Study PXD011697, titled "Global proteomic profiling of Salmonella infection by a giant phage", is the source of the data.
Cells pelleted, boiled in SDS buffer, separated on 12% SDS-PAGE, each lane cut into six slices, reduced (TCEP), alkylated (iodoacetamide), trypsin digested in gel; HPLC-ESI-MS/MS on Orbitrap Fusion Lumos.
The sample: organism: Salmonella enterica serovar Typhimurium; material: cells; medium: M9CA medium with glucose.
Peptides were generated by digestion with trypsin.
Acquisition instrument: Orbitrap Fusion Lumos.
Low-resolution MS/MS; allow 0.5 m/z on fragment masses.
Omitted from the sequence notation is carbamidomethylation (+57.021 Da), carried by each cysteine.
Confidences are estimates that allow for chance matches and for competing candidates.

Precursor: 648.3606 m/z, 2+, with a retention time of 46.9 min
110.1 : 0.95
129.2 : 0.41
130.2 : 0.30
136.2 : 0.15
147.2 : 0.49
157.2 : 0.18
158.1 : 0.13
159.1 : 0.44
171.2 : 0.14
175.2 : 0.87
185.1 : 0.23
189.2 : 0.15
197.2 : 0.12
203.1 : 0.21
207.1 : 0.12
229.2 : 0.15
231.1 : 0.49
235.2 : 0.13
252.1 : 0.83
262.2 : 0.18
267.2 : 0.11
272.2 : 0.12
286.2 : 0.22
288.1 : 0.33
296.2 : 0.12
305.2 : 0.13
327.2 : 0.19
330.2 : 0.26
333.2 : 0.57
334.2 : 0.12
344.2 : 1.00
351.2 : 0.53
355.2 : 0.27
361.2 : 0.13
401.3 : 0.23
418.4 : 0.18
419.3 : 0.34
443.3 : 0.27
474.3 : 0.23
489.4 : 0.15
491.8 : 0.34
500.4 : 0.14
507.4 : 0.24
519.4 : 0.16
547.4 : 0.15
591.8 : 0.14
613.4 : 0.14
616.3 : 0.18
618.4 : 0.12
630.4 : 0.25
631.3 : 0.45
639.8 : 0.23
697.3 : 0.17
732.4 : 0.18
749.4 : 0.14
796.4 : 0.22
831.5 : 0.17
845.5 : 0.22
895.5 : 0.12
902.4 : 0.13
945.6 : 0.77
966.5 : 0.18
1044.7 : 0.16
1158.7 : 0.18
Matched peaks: 147.2 y1+ +K, 305.2 y3+ +GT, 418.4 y4+ +L, 519.4 y5+ +T, 749.4 y7+ +VM, 945.6 y9+ +PV, 1044.7 y10+ +V, 1158.7 y11+ +N, 252.1 b2+ +HN, 351.2 b3+ +V, 547.4 b5+ +PV, 129.2 y1-H2O+, 401.3 y4-NH3+, 732.4 y7-NH3+, 831.5 y8-NH3+, 235.2 b2-NH3+, 333.2 b3-H2O+
First choice: HNVPVVMTLGTK
Chance of being right: 0.99
Mods: none | Formula: C57H98N16O16S | Cleavages seen: 8 of 11 | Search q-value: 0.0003 | Observed mass: 1294.707 Da | Residues the ladder does not order: P4-V5, V6-M7, G10-T11